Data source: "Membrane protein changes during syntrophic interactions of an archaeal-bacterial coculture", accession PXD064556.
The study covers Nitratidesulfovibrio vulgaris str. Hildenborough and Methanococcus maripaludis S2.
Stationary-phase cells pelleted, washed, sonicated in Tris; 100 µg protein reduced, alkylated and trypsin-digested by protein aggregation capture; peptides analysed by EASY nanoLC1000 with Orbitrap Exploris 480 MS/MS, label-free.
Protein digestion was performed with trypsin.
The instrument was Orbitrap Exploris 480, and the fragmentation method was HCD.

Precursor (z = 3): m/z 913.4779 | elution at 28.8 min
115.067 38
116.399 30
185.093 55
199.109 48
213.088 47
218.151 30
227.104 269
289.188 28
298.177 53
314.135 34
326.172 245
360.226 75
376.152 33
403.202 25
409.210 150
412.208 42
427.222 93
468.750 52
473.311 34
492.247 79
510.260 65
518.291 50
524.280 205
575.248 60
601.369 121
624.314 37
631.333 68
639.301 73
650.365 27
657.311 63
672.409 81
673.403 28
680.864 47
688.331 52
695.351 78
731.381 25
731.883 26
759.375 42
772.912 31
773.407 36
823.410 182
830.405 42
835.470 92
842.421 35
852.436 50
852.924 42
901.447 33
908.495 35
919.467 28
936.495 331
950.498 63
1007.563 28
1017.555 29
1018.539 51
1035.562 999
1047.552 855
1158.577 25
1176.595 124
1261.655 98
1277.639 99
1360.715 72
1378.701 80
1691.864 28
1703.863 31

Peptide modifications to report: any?
No modifications to list.

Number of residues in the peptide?
A total of 27 residues.

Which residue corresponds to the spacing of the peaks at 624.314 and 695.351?
A gap of 71.037 fits alanine (A), residue mass 71.037.

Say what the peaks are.
185.093	int. PD-CO
199.109	int. PE-CO
213.088	int. PD
218.151	y2
227.104	int. PE
289.188	y3
326.172	int. VPE
360.226	y4
376.152	int. PDY
403.202	b8-H2O(2+)
412.208	b8(2+)
427.222	int. PEVT
468.750	b9(2+)
473.311	y5
524.280	y11(2+)
575.248	int. PDYAGA
601.369	y7
624.314	b6
631.333	b12(2+)
657.311	int. PEVTTE
672.409	y8
680.864	b13(2+)
695.351	b7
772.912	b15-H2O(2+)
773.407	b15-NH3(2+)
823.410	b8
835.470	y9
852.436	y17(2+)
908.495	a9
919.467	b9-NH3
936.495	b9
950.498	y10
1007.563	a10
1017.555	b10-H2O
1018.539	b10-NH3
1035.562	b10
1047.552	y11
1158.577	y12-H2O
1176.595	y12
1261.655	b12
1277.639	y13
1378.701	y14
1691.864	b16
1703.863	y17

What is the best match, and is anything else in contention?
NGTITHAQIVPEVTTEPDYAGAIAAAK (very strong)

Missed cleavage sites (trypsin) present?
Missed cleavages: none.